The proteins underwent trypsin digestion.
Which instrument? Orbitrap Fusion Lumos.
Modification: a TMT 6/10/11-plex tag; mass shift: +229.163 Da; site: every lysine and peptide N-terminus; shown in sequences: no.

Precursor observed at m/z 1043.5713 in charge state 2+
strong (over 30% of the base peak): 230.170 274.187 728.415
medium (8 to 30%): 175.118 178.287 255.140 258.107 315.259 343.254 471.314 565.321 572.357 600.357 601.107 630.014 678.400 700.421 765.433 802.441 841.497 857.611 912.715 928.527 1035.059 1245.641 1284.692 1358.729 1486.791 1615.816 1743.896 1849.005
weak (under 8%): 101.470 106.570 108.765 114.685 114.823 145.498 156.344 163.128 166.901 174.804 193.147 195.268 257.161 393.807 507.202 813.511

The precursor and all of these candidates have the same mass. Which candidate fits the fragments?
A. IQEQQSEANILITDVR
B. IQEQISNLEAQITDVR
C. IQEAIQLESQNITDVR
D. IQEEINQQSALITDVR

Answer: B
Matches among the b and y ions: 10 for A, 15 for B, 8 for C and 8 for D.

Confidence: 99%
Ions assigned:
274.187  y2
230.170  intact tag
728.415  b4
315.259  a1
600.357  b3
343.254  b1
1245.641  y11
471.314  b2
802.441  y7
841.497  b5
1035.059  parent-17(2+)
175.118  y1
1284.692  b9
700.421  a4
1615.816  y14
1358.729  y12
1743.896  y15
1486.791  y13
928.527  b6
258.107  int. QE
572.357  a3
257.161  y2-17